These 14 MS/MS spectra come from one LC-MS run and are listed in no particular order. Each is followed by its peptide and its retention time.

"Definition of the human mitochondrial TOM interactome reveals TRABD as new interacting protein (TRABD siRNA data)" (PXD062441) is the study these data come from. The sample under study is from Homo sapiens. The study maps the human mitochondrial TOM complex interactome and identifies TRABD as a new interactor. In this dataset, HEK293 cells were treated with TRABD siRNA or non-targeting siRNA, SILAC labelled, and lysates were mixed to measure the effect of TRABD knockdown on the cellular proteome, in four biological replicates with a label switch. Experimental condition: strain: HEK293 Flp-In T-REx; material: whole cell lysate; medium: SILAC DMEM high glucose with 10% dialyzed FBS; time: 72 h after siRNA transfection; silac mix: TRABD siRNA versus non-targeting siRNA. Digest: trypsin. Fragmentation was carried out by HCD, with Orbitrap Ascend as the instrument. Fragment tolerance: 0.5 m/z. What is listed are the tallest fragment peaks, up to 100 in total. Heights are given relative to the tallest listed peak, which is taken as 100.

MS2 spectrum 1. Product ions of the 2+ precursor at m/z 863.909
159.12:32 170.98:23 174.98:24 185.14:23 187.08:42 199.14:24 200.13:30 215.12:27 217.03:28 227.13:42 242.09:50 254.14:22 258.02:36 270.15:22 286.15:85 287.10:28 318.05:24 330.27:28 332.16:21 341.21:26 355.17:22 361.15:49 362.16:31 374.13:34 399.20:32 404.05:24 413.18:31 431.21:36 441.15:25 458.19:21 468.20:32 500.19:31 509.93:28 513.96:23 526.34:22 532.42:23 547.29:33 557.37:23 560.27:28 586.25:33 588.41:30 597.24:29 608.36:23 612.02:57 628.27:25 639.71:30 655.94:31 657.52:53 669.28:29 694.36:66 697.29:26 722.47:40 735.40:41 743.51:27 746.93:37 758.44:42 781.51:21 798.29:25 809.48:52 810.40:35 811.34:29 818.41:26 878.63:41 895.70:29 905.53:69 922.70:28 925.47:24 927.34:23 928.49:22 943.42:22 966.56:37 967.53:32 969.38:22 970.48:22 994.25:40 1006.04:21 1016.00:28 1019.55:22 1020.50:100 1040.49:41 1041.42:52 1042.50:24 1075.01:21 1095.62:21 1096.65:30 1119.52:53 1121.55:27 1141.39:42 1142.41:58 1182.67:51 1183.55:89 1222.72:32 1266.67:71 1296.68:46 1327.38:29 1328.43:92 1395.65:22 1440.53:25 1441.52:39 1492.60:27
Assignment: FSPEFVDFTAQC(cam)LR(+10) (almost certain, 99%)
Assignments: 1020.50 is y8, 1266.67 is y10, 905.53 is y7, 1119.52 is y9, 657.52 is y5, 758.44 is y6, 746.93 is y12++, 586.25 is y4, 560.27 is y9++, 185.14 is y1, 608.36 is b5, 969.38 is b8, 1395.65 is y11, 458.19 is y3, 332.16 is b3
tR = 64.7 min

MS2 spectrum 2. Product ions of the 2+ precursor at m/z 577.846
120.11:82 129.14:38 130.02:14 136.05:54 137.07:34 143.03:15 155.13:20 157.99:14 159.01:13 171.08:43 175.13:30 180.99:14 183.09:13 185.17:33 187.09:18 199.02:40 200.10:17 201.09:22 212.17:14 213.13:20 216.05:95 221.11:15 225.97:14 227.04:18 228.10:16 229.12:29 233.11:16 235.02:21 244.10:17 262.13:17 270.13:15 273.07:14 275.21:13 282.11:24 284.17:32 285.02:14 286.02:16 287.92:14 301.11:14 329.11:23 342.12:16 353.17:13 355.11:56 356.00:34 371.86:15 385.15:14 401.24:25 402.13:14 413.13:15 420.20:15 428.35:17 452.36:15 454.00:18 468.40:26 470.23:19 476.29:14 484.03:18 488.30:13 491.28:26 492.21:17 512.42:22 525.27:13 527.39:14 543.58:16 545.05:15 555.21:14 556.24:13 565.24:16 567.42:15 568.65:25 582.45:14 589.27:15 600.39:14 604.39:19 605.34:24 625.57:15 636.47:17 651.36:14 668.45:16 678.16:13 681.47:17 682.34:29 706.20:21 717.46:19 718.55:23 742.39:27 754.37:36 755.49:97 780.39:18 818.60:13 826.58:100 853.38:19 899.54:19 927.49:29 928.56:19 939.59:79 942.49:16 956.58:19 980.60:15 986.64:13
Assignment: TNLASTVLSLK(+8) (almost certain, 99%)
Assignments: 826.58 is y8, 755.49 is y7, 216.05 is b2, 939.59 is y9, 355.11 is y3, 199.02 is b2-NH3, 284.17 is y5++, 468.40 is y4, 329.11 is b3, 155.13 is y1, 470.23 is b5-NH3 or y9++, 668.45 is y6, 567.42 is y5, 301.11 is a3
tR = 58.1 min

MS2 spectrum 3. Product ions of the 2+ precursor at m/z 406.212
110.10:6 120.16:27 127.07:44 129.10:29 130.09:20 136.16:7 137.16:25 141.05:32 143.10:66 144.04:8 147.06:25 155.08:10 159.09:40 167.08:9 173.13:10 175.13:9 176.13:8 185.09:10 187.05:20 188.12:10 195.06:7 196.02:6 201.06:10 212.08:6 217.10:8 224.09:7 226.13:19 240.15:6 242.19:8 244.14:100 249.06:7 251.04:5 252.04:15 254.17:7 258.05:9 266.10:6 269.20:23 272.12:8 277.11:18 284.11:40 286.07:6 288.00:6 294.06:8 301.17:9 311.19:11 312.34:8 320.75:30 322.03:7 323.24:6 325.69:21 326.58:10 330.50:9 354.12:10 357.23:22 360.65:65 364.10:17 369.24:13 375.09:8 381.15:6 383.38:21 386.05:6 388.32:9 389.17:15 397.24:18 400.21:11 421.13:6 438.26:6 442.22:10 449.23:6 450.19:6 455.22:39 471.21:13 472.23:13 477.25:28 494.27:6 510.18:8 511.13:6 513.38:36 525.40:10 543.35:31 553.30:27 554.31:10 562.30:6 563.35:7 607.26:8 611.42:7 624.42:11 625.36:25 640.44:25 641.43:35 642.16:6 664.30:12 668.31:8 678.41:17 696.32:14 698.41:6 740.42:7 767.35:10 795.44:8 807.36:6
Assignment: ADAVWNK(+8) (almost certain, 99%)
Assignments: 455.22 is y3, 543.35 is b5, 625.36 is y5, 137.16 is y1-H2O, 269.20 is y2, 357.23 is b4, 187.05 is b2, 397.24 is precursor-H2O++, 155.08 is y1, 554.31 is y4, 258.05 is b3, 740.42 is y6, 438.26 is y3-NH3, 240.15 is b3-H2O
tR = 20.1 min

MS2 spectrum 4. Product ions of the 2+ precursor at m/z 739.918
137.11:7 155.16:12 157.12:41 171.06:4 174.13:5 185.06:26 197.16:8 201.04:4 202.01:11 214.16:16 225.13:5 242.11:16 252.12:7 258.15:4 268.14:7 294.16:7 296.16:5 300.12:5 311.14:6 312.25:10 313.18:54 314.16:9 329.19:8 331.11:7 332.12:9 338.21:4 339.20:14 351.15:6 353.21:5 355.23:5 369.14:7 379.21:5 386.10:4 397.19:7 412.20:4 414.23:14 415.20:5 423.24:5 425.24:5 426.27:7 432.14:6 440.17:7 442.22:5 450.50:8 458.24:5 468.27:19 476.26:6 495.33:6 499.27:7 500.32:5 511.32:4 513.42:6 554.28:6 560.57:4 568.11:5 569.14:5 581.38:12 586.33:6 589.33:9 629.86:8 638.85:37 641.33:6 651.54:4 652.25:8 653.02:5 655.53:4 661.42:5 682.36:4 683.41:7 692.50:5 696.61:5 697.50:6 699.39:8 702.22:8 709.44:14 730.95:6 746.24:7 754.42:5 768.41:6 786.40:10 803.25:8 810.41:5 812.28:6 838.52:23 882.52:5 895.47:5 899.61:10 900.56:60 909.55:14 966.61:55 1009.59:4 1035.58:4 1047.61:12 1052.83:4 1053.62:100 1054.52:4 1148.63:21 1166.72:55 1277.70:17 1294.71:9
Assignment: AIQLSGAEQLEALK(+8) (almost certain, 99%)
Assignments: 1053.62 is y10, 1166.72 is y11, 966.61 is y9, 313.18 is b3, 157.12 is a2, 638.85 is y12-H2O++, 185.06 is b2, 838.52 is y7, 1148.63 is y11-H2O, 468.27 is y4, 1277.70 is y12-NH3, 909.55 is y8, 339.20 is y3, 709.44 is y6, 581.38 is y5, 155.16 is y1, 1294.71 is y12, 426.27 is b4, 268.14 is y2, 137.11 is y1-H2O, 730.95 is precursor-H2O++, 495.33 is b5-H2O, 513.42 is b5, 641.33 is b7, 692.50 is y6-NH3, 296.16 is b3-NH3, 1035.58 is y10-H2O, 1054.52 is y10 M+1
tR = 56.7 min

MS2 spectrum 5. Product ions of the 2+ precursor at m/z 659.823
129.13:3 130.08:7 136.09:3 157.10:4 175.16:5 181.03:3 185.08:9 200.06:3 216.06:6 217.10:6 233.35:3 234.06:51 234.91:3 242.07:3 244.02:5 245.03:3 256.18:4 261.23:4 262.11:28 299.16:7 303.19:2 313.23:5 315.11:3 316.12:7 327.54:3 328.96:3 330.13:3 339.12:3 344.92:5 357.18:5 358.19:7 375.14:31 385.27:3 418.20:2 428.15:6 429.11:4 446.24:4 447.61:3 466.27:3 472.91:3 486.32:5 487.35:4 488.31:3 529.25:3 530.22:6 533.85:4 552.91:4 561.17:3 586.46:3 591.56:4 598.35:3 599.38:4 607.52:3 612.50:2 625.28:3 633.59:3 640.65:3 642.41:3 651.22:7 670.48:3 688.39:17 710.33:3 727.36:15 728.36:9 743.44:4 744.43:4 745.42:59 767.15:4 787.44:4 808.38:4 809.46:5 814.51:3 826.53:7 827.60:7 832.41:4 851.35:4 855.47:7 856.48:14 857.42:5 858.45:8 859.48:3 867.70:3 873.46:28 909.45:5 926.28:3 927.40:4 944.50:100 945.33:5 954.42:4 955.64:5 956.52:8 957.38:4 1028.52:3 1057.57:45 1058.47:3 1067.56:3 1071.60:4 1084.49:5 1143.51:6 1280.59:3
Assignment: NFIAQGPYENR(+10) (almost certain, 99%)
Assignments: 944.50 is y8, 745.42 is y6, 234.06 is a2, 1057.57 is y9, 375.14 is b3, 262.11 is b2, 873.46 is y7 or b8-H2O, 688.39 is y5, 727.36 is y6-H2O, 856.48 is y7-NH3, 185.08 is y1, 299.16 is y2, 358.19 is b3-NH3, 855.47 is y7-H2O, 945.33 is y8 M+1, 244.02 is b2-H2O, 357.18 is b3-H2O, 857.42 is y7-NH3 M+1, 446.24 is b4, 927.40 is y8-NH3, 136.09 is immonium Y, 1058.47 is y9 M+1, 710.33 is b7-H2O, 418.20 is a4
tR = 35.4 min

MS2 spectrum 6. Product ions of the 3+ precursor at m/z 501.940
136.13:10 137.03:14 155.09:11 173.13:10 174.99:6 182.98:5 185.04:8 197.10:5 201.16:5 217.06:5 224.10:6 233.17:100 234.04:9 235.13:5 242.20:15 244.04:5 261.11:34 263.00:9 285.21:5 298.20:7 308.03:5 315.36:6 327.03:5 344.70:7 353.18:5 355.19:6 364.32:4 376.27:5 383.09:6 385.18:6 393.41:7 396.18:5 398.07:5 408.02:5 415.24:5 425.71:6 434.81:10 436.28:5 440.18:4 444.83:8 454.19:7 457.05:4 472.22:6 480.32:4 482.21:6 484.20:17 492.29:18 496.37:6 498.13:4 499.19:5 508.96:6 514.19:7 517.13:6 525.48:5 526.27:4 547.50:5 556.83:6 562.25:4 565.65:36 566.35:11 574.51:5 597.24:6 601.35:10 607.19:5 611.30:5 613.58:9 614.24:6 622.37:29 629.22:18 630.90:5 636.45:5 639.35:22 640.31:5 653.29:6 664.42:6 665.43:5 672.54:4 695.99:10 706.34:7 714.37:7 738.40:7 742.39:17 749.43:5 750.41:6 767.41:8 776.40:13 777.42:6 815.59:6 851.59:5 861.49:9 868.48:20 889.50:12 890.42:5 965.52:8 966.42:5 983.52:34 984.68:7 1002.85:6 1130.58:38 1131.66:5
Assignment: IFLFDTQHFISK(+8) (almost certain, 99%)
Assignments: 233.17 is a2, 1130.58 is y9, 565.65 is y9++, 261.11 is b2, 983.52 is y8, 622.37 is y10++ or y5-NH3, 639.35 is y5, 868.48 is y7, 492.29 is y8++, 242.20 is y2, 137.03 is y1-H2O, 155.09 is y1, 695.99 is y11++, 434.81 is y7++, 965.52 is y8-H2O, 767.41 is y6, 984.68 is y8 M+1, 224.10 is y2-H2O, 355.19 is y3, 636.45 is b5, 640.31 is y5 M+1, 1131.66 is y9 M+1, 966.42 is y8-H2O M+1
tR = 63.8 min

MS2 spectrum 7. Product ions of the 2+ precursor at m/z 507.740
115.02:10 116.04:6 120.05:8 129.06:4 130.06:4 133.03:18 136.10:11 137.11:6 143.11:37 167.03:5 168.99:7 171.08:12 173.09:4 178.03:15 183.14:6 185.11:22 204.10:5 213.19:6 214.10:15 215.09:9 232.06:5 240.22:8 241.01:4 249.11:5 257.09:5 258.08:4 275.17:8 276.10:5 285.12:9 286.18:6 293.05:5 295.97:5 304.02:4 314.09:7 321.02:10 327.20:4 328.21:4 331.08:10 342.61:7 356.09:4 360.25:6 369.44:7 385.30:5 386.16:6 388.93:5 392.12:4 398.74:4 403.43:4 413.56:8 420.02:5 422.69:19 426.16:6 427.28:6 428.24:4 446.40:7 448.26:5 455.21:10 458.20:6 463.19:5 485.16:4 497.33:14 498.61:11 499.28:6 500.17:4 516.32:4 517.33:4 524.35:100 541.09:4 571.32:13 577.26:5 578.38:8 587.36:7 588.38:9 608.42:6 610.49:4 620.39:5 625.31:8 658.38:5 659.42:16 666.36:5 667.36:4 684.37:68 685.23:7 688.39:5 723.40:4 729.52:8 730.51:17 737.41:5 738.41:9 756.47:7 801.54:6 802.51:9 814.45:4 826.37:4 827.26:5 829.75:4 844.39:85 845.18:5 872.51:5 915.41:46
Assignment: VAC(cam)C(cam)PLER(+10) (almost certain, 99%)
Assignments: 524.35 is y4, 844.39 is y6, 684.37 is y5, 915.41 is y7, 143.11 is a2, 185.11 is y1, 422.69 is y6++, 171.08 is b2, 498.61 is precursor-H2O++, 331.08 is b3, 588.38 is b5, 685.23 is y5 M+1, 427.28 is y3, 666.36 is y5-H2O, 826.37 is y6-H2O
tR = 22.0 min

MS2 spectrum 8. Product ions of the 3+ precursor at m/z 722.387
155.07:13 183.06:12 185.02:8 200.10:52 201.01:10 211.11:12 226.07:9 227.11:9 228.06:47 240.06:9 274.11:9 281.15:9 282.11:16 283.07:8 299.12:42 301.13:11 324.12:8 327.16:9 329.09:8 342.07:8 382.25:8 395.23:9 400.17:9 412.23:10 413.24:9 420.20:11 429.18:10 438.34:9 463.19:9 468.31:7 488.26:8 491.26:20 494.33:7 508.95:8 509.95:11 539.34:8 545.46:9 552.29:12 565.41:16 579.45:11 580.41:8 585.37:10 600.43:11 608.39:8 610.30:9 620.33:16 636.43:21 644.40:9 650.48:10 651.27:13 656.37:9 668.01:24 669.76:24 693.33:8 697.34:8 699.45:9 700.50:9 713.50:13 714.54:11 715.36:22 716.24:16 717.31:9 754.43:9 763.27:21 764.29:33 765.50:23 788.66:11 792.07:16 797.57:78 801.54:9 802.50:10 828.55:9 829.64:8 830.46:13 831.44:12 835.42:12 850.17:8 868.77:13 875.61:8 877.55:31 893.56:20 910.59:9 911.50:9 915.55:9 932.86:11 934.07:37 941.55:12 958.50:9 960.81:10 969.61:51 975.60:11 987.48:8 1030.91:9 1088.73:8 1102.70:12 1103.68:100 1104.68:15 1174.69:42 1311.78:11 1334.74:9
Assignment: NLALC(cam)PANHAPLQEAAVIPR(+10) (almost certain, 99%)
Assignments: 1103.68 is y10, 797.57 is y15++, 200.10 is a2, 969.61 is y18++, 228.06 is b2, 299.12 is b3, 1174.69 is y11, 934.07 is y17++, 877.55 is y16++, 636.43 is y6, 893.56 is y8, 282.11 is y2, 792.07 is b15-H2O++, 565.41 is y5, 1104.68 is y10 M+1, 713.50 is y13++, 552.29 is y10++, 211.11 is b2-NH3, 1311.78 is y12, 412.23 is b4, 656.37 is y12++, 395.23 is y3 or b4-NH3, 281.15 is b3-H2O, 185.02 is y1, 494.33 is y4
tR = 58.6 min

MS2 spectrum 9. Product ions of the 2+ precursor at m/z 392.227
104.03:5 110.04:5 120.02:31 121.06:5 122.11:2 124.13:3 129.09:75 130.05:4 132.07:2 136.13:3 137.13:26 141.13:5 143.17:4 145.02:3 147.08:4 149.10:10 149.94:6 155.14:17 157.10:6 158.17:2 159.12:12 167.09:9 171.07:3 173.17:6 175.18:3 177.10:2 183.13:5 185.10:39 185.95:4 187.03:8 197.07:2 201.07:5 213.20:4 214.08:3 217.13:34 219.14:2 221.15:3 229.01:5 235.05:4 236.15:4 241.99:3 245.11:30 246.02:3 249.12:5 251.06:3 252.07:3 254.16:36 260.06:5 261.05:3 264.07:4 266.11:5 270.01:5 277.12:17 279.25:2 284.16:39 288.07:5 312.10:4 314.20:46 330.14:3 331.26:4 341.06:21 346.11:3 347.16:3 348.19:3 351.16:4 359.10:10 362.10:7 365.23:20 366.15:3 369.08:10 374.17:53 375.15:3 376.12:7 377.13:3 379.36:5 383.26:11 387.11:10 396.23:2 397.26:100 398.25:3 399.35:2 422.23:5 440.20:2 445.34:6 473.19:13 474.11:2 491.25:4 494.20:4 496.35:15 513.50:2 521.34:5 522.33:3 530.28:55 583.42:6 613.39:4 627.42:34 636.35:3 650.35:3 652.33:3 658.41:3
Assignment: GVPFEVK(+8) (almost certain, 98%)
Assignments: 129.09 is a2, 530.28 is y4, 314.20 is y5++, 254.16 is b3 or y2, 627.42 is y5, 120.02 is immonium F, 137.13 is y1-H2O, 365.23 is y3-H2O, 155.14 is y1, 157.10 is b2
tR = 35.3 min

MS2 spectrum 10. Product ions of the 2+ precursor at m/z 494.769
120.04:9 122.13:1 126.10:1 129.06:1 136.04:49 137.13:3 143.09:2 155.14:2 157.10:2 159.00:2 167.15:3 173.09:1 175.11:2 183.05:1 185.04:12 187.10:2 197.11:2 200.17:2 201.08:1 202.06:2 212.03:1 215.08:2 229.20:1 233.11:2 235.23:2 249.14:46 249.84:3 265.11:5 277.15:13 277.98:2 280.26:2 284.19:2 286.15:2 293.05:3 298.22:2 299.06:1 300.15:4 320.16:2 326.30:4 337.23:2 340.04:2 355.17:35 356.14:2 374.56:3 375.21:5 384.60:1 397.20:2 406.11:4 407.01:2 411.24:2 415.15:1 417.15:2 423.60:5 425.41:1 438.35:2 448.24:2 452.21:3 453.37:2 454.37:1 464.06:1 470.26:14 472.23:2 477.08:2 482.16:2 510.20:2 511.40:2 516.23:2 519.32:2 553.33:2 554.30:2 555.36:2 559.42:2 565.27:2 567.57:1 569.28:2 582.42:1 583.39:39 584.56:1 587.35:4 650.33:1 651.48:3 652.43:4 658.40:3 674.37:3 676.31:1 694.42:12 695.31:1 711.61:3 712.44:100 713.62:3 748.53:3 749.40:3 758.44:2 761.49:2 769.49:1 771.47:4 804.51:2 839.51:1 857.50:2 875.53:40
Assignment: LYELDGLR(+10) (almost certain, 99%)
Assignments: 712.44 is y6, 136.04 is immonium Y, 249.14 is a2, 875.53 is y7, 583.39 is y5, 355.17 is y3, 470.26 is y4, 277.15 is b2, 694.42 is y6-H2O, 185.04 is y1, 406.11 is b3, 167.15 is y1-H2O, 452.21 is y4-H2O, 713.62 is y6 M+1, 337.23 is y3-H2O, 356.14 is y3 M+1, 584.56 is y5 M+1, 695.31 is y6-H2O M+1
tR = 44.7 min

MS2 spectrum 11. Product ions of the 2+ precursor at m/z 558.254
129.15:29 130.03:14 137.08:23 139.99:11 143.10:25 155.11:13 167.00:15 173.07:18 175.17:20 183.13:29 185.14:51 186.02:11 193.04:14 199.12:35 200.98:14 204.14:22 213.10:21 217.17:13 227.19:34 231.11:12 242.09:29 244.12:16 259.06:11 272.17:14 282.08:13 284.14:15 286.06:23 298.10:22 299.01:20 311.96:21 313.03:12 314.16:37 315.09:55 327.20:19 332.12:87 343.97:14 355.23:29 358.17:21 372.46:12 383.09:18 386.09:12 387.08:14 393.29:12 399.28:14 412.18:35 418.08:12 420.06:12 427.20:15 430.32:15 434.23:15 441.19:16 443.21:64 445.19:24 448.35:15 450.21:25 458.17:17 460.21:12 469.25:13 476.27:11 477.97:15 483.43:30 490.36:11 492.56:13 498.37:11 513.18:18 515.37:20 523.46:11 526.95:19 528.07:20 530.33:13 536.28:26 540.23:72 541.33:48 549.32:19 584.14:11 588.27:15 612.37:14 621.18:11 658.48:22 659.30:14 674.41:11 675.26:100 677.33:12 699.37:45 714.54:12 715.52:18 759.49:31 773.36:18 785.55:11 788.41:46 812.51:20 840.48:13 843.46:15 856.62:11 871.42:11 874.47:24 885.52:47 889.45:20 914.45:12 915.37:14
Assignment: ETPLSNC(cam)ER(+10) (almost certain, 99%)
Assignments: 675.26 is y5, 443.21 is y7++, 185.14 is y1, 885.52 is y7, 788.41 is y6, 314.16 is y2, 213.10 is b2-H2O, 549.32 is precursor-H2O++, 441.19 is b4, 588.27 is y4, 231.11 is b2
tR = 18.9 min

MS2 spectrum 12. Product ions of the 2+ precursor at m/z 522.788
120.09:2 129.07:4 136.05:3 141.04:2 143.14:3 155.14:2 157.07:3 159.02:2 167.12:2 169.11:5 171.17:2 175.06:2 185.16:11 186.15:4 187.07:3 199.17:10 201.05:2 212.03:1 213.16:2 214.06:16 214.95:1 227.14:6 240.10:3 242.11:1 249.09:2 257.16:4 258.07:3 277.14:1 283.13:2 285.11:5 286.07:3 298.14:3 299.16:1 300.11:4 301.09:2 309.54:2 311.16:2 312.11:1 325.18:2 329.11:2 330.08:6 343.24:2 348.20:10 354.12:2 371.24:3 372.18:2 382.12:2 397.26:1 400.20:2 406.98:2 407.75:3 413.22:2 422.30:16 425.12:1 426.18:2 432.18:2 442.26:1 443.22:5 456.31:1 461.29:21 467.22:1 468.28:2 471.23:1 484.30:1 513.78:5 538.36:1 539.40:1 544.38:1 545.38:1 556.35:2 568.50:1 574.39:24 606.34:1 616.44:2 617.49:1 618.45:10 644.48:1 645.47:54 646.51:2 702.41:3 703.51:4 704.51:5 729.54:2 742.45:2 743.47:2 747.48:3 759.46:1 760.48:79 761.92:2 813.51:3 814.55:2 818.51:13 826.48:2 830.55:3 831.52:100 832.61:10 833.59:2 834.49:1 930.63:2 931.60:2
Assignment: GGVADALLYR(+10) (almost certain, 99%)
Assignments: 831.52 is y7, 760.48 is y6, 645.47 is y5, 574.39 is y4, 461.29 is y3, 214.06 is b3, 185.16 is y1, 348.20 is y2, 832.61 is y7 M+1, 285.11 is b4, 513.78 is precursor-H2O++, 257.16 is a4, 813.51 is y7-H2O, 136.05 is immonium Y, 167.12 is y1-H2O, 930.63 is y8, 646.51 is y5 M+1, 382.12 is b5-H2O, 400.20 is b5, 814.55 is y7-H2O M+1, 931.60 is y8 M+1
tR = 46.8 min

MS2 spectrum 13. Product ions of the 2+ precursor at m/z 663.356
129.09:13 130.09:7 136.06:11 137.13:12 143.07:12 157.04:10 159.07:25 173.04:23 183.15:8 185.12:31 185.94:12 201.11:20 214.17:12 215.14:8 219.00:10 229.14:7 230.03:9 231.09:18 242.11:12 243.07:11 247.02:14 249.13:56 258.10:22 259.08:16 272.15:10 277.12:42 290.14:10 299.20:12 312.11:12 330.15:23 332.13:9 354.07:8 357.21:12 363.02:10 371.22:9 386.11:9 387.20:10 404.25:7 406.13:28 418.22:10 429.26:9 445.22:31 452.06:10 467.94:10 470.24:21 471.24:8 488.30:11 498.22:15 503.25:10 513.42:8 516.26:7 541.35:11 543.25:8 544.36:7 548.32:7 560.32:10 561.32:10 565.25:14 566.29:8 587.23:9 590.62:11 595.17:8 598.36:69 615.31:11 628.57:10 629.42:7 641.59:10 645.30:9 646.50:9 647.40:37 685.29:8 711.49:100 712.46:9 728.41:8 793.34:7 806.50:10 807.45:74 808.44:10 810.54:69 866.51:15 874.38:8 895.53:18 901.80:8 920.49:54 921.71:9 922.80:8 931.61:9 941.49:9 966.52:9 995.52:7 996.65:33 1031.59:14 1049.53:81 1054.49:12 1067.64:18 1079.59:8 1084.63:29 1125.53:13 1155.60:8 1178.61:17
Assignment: EEAWVIGSVVAR(+10) (almost certain, 99%)
Assignments: 711.49 is y7, 810.54 is y8, 598.36 is y6, 996.65 is y9, 185.12 is y1, 159.07 is immonium W, 330.15 is b3, 1067.64 is y10, 231.09 is a2, 259.08 is b2, 498.22 is b4-H2O, 312.11 is b3-H2O, 488.30 is a4, 615.31 is b5, 541.35 is y5, 587.23 is a5, 712.46 is y7 M+1, 728.41 is b6, 516.26 is b4
tR = 57.8 min

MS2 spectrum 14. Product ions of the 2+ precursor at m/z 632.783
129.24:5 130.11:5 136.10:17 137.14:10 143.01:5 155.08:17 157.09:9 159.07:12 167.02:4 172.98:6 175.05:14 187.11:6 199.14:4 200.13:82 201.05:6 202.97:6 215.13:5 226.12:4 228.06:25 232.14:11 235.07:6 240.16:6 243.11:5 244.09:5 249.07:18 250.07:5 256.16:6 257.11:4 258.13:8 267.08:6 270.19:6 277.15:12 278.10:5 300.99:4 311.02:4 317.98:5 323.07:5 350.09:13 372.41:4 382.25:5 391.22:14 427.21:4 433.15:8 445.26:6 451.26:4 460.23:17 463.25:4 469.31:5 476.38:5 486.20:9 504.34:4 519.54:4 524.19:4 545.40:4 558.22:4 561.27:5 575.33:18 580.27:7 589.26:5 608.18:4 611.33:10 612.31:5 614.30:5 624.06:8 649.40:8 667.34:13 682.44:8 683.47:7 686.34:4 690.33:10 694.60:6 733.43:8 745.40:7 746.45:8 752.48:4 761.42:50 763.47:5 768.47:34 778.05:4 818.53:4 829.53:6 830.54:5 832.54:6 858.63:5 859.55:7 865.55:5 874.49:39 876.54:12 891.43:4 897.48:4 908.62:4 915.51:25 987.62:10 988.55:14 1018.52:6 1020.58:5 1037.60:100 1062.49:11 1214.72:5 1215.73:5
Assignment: SDFFTSFYDK(+8) (almost certain, 99%)
Assignments: 768.47 is y6, 915.51 is y7, 136.10 is immonium Y, 155.08 is y1, 175.05 is a2, 667.34 is y5, 350.09 is b3, 1062.49 is y8, 624.06 is precursor-H2O++, 433.15 is y3, 649.40 is y5-H2O, 202.97 is b2, 270.19 is y2, 897.48 is y7-H2O
tR = 58.8 min